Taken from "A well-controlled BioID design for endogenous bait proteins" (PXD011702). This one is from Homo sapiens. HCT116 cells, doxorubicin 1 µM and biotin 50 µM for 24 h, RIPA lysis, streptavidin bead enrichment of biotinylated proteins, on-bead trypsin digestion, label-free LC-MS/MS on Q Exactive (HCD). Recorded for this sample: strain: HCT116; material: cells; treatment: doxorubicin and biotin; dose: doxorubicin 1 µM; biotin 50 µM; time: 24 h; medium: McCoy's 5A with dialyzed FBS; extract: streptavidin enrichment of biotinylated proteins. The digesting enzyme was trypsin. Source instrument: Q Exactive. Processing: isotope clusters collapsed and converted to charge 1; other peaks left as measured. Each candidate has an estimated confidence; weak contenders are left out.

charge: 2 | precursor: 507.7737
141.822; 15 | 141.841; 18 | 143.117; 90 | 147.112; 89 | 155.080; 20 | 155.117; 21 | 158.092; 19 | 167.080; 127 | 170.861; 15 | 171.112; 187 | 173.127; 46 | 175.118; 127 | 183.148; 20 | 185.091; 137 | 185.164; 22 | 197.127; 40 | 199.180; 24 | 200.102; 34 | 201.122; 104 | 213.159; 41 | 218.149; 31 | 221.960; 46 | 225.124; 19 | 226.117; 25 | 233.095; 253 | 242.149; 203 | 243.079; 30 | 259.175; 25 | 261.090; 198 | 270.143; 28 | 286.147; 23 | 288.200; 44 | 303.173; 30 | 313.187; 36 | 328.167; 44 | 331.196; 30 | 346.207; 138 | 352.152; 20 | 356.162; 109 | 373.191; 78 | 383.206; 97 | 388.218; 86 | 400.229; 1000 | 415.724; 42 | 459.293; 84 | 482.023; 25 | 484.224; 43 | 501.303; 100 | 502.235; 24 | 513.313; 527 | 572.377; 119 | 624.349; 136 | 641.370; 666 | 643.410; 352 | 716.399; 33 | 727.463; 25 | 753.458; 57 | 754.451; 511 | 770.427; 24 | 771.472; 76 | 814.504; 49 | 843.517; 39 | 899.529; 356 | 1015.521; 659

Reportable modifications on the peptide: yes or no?
Modifications to report: none.

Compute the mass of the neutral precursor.
Take the m/z, subtract 1.00728, multiply what remains by 2, and you get 1013.533 Da.

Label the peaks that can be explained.
175.118 = y1 +R, 303.173 = y3 +GA, 400.229 = y4 +P, 513.313 = y5 +L, 641.370 = y6 +Q, 754.451 = y7 +I, 261.090 = b2 +EM, 502.235 = b4 +IQ, 158.092 = y1-NH3, 286.147 = y3-NH3, 383.206 = y4-NH3, 624.349 = y6-NH3, 243.079 = b2-H2O, 356.162 = b3-H2O, 484.224 = b4-H2O, 233.095 = a2, 155.080 = internal PG, 226.117 = internal PGA, 242.149 = internal IQ, 373.191 = internal MIQ

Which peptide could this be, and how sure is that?
EMIQLPGAR, near certain

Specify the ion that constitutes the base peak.
Ion: y4. m/z: 400.229. Corresponds to the last 4 residues (PGAR), charge 1+.